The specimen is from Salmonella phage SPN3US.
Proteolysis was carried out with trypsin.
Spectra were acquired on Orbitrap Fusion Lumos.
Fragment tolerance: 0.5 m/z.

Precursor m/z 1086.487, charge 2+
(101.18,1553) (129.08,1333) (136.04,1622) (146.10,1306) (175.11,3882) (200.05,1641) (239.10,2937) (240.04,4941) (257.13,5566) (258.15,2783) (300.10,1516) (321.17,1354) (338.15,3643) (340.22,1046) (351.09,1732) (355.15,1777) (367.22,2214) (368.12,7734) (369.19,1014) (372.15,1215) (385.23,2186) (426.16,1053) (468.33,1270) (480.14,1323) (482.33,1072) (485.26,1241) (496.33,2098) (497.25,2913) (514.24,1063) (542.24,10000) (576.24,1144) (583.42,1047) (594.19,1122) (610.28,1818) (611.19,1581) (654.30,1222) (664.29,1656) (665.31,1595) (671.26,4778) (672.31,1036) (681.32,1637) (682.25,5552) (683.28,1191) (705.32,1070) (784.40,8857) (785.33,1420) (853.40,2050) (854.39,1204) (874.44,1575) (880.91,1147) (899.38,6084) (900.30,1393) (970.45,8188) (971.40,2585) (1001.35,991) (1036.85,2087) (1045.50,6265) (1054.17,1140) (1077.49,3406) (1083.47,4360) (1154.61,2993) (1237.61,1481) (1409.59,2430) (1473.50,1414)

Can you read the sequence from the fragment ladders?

Precursor m/z 1086.487, charge 2+, neutral mass 2170.959 Da.

The y ladder begins at 19.018 (water plus a proton) and is read from the C-terminus:
y1 175.11: +156.09 = R
y2 338.15: +163.04 = Y
y3 485.26: +147.11 = F
y4 542.24: +56.98 = G
y5 671.26: +129.02 = E
y6 784.40: +113.14 = L/I
y7 899.38: +114.98 = D
y8 970.45: +71.07 = A
y9 1083.47: +113.02 = L/I
y10 1154.61: +71.14 = A
The whole peptide (MH+) lies 1017.36 above the last y ion, matching a gap (residues unknown)

b series from the N-terminal end, starting value H+ (1.007):
b2 257.13: +256.12 = perhaps K/Q + K/Q
b3 385.23: +128.10 = K/Q
b4 514.24: +129.01 = E

Between the cleavages of b 514.24 and y 1154.61, by the precursor mass: 504.12 = a gap (residues unknown)

Partial sequence: [gap 256.12](K/Q)E[gap 504.12]ALADLEGFYR. Leu and Ile weigh the same, so both are written L.

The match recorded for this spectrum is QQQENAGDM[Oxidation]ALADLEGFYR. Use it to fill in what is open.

- QQ: calculated 256.117, observed 256.12
- NAGDM[Oxidation]: calculated 504.164, observed 504.12
Total: 2170.959 Da calculated, 2170.959 Da from the precursor.

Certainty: very strong, 99%
Peak labels: y1 +R at 175.11, y2 +Y at 338.15, y3 +F at 485.26, y4 +G at 542.24, y5 +E at 671.26, y6 +L at 784.40, y7 +D at 899.38, y8 +A at 970.45, y9 +L at 1083.47, y10 +A at 1154.61, b2 +QQ at 257.13, b3 +Q at 385.23, b4 +E at 514.24, y2-NH3 at 321.17, y5-NH3 at 654.30, b2-H2O at 239.10, b2-NH3 at 240.04, b3-H2O at 367.22, b3-NH3 at 368.12, b4-H2O at 496.33, b4-NH3 at 497.25, b5-H2O at 610.28, b6-H2O at 681.32, b6-NH3 at 682.25, b8-H2O at 853.40, b9-NH3 at 1001.35, a1 at 101.18, precursor-H2O(2+) at 1077.49, imm. Y at 136.04, b3-NH3 iso1 at 369.19, y5 iso1 at 672.31, b6-NH3 iso1 at 683.28, y6 iso1 at 785.33, y7 iso1 at 900.30, y8 iso1 at 971.40